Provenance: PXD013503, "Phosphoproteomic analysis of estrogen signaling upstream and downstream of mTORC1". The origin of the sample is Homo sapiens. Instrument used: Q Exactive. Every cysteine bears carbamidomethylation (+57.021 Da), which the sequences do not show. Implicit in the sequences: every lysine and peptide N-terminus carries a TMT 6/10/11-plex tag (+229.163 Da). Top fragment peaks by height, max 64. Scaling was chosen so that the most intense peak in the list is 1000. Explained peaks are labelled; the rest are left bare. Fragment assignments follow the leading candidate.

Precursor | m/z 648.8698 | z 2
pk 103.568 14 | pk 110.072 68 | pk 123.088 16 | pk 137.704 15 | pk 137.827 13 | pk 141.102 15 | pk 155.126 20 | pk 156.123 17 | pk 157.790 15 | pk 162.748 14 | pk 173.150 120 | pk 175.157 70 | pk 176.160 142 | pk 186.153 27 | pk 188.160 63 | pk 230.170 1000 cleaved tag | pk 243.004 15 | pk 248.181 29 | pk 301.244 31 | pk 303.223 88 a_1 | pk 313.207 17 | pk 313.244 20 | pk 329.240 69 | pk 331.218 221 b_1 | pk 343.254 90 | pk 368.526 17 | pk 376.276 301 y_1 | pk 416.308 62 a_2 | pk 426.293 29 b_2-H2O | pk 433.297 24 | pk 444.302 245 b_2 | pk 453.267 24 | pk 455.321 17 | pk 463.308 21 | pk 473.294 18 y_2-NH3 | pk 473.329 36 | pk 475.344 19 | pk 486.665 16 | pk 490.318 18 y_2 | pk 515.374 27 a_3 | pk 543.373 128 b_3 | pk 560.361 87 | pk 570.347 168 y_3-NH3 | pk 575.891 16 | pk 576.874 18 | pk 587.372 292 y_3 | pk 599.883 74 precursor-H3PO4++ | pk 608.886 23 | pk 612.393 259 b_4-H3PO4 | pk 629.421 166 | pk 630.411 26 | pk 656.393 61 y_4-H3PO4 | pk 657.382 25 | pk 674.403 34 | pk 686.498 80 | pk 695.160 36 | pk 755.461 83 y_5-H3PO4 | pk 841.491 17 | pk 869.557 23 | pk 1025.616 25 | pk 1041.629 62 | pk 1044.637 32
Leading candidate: TLVS(+79.97)PNK [99%]
Mods: phosphorylation on S4 | Protein: Breast carcinoma-amplified sequence 1 (BCAS1, O75363) | Residues: 293-299 | Taxon: Homo sapiens | Measured neutral mass: 1295.725 Da